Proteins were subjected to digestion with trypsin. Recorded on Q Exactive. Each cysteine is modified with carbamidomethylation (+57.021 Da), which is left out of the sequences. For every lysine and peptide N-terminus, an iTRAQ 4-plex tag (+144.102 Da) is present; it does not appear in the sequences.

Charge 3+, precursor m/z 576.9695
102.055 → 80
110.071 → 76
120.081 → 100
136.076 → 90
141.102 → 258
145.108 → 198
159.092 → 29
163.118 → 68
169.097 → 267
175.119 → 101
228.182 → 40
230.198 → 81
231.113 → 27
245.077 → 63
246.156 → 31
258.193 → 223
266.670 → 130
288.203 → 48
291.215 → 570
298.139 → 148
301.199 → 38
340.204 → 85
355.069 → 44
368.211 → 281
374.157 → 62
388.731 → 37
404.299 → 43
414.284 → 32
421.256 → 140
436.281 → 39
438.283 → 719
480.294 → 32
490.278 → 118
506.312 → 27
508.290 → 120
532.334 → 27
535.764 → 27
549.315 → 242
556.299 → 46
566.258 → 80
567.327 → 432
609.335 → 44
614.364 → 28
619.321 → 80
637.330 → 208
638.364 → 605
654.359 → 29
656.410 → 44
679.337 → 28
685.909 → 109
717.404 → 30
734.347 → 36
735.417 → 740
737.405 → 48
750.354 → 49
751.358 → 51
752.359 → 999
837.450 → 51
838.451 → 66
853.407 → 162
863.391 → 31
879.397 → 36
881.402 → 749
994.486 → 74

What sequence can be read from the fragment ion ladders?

Precursor at m/z 576.9695 and 3+, hence neutral mass 1727.887 Da.

Start at 19.018 (water plus a proton) and follow the y series from the C-terminus:
y1 291.215: +272.197 = K(+144.10)
y2 438.283: +147.068 = F
y3 567.327: +129.044 = E
y4 638.364: +71.037 = A
y5 735.417: +97.053 = P
Taking the last y ion from MH+ leaves 993.48 = a stretch that the mass alone does not identify

b ions, from the N-terminus, starting at a proton (1.007):
b1 258.193: +257.186 = L/I with the terminal +144.10
b2 421.256: +163.063 = Y
b3 508.290: +87.034 = S
b4 637.330: +129.040 = E
b5 752.359: +115.029 = D
b6 881.402: +129.043 = E
b7 994.486: +113.084 = L/I

With a calculated mass of 1727.886 Da, LYSEDELPAEFK is the matched peptide. Note that the steps do not separate L from I.

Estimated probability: 0.99
Identified fragments:
  102.055 imm. E
  120.081 imm. F
  136.076 imm. Y
  141.102 int. PA-28
  145.108 whole tag
  169.097 int. PA
  230.198 a1
  245.077 int. ED
  258.193 b1
  291.215 y1
  298.139 int. PAE
  368.211 y5(2+)
  421.256 b2
  438.283 y2
  480.294 a3
  490.278 b3-18
  508.290 b3
  549.315 y3-18
  567.327 y3
  609.335 a4
  619.321 b4-18
  637.330 b4
  638.364 y4
  717.404 y5-18
  734.347 b5-18
  735.417 y5
  752.359 b5
  853.407 a6
  863.391 b6-18
  881.402 b6
  994.486 b7